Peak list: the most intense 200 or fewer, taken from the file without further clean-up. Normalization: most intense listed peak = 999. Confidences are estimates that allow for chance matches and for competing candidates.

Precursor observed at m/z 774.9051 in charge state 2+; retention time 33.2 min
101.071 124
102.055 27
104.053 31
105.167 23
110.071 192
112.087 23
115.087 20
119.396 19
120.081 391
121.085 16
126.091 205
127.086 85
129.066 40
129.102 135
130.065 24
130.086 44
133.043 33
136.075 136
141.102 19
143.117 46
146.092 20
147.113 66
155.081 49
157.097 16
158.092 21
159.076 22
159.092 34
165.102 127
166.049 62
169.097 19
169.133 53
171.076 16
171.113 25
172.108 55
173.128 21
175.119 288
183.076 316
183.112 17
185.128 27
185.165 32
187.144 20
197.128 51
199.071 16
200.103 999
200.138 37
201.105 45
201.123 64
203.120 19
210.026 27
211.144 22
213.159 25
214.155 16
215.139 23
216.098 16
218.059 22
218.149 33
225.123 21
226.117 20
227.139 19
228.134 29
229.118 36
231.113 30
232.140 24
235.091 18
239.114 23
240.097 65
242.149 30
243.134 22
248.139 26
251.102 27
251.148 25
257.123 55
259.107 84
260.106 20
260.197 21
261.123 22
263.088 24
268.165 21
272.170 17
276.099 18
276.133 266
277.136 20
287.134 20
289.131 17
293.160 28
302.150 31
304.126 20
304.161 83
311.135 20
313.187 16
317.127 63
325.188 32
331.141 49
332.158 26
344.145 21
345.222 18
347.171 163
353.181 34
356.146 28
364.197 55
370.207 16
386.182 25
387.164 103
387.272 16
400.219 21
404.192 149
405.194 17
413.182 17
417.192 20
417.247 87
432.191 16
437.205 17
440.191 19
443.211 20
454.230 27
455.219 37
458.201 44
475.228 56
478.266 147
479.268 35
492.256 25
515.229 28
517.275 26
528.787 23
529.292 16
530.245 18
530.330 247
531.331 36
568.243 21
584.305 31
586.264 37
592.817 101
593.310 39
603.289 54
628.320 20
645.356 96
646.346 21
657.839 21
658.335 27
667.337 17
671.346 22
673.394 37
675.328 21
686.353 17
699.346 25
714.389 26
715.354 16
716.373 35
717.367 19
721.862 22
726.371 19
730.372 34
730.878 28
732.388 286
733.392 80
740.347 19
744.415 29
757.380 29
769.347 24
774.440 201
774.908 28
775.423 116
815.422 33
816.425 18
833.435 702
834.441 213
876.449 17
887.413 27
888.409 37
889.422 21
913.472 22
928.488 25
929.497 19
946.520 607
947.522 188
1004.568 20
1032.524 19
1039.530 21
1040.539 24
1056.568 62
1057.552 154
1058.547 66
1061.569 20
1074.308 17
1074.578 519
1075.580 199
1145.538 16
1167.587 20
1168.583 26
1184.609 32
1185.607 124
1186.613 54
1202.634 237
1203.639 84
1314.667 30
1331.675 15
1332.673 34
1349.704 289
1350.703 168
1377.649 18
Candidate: AQFQQLTSDLLER - very strong
Modifications: none; Molecular formula: C67H109N19O23; Monoisotopic mass: 1547.7944 Da; Error: +0.8 ppm; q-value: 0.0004; Neutral mass: 1547.796 Da; Order taken from the database: A1-Q2
Ion assignments: 101.071 -> imm(Q), 102.055 -> imm(E), 112.087 -> imm(R-NH3), 120.081 -> imm(F), 121.085 -> imm(F) M+1, 158.092 -> y1-NH3, 172.108 -> a2, 175.119 -> y1, 183.076 -> b2-NH3, 187.144 -> int LT-CO, 197.128 -> int LT-H2O, 200.103 -> b2, 201.105 -> b2 M+1, 201.123 -> int DL-CO, 214.155 -> int QL-CO, 215.139 -> int LT, 225.123 -> int LE-H2O, 229.118 -> int DL, 242.149 -> int QL, 243.134 -> int LE, 248.139 -> int QF-CO, 257.123 -> int QQ, 276.133 -> int QF, 277.136 -> int QF M+1, 287.134 -> y2-NH3, 304.161 -> y2, 347.171 -> b3, 370.207 -> int QQL, 400.219 -> y3-NH3, 404.192 -> int QFQ, 405.194 -> int QFQ M+1, 417.247 -> y3, 458.201 -> b4-NH3, 475.228 -> b4, 517.275 -> int FQQL, 528.787 -> y9-H2O 2+, 529.292 -> y9-H2O 2+ M+1, 530.330 -> y4, 531.331 -> y4 M+1, 586.264 -> b5-NH3, 592.817 -> y10-H2O 2+, 593.310 -> y10-NH3 2+, 603.289 -> b5, 645.356 -> y5, 699.346 -> b6-NH3, 716.373 -> b6, 732.388 -> y6, 733.392 -> y6 M+1, 774.908 -> precursor 2+, 815.422 -> y7-H2O, 816.425 -> y7-H2O M+1, 833.435 -> y7, 834.441 -> y7 M+1, 946.520 -> y8, 947.522 -> y8 M+1, 1056.568 -> y9-H2O, 1057.552 -> y9-NH3, 1058.547 -> y9-NH3 M+1, 1074.578 -> y9, 1075.580 -> y9 M+1, 1185.607 -> y10-NH3, 1186.613 -> y10-NH3 M+1, 1202.634 -> y10, 1203.639 -> y10 M+1, 1332.673 -> y11-NH3, 1349.704 -> y11, 1350.703 -> y11 M+1

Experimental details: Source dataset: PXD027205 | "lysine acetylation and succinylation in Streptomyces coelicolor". Organism of origin: Streptomyces coelicolor. Experimental condition: strain: M145; material: mycelium cells; medium: TSB with 50 mM glucose; time: log phase, 2 days. The peptides come from proteins digested with trypsin. Fragmentation by HCD; spectra measured on Q Exactive HF-X.